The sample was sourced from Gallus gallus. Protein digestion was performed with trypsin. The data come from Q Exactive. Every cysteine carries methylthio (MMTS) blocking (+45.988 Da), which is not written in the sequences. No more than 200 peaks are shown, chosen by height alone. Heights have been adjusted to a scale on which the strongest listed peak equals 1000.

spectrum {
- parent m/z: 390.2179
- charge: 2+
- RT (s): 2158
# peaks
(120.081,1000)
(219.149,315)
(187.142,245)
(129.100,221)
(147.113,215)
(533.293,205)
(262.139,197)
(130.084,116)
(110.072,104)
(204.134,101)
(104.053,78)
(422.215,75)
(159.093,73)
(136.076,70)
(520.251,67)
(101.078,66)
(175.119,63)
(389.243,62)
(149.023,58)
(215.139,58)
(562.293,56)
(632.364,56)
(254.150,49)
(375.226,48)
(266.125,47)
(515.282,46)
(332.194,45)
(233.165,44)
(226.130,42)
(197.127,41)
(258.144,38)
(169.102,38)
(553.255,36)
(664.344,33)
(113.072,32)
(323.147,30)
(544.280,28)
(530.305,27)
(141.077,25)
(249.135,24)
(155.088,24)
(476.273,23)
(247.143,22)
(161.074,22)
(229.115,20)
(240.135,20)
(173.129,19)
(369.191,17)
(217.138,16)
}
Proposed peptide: FVGTIDK
Confidence in the match: 99%
Modifications: none | Formula: C36H58N8O11 | Cleavages seen: 6 of 6 | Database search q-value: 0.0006
Ion assignments: 147.113 y1 | 262.139 y2 | 375.226 y3 | 476.273 y4 | 533.293 y5 | 632.364 y6 | 247.143 b2 | 130.084 y1-17 | 515.282 y5-18 | 258.144 y5-18^2+ | 219.149 a2 | 197.127 TI-18 internal | 215.139 TI internal | 120.081 imm(F)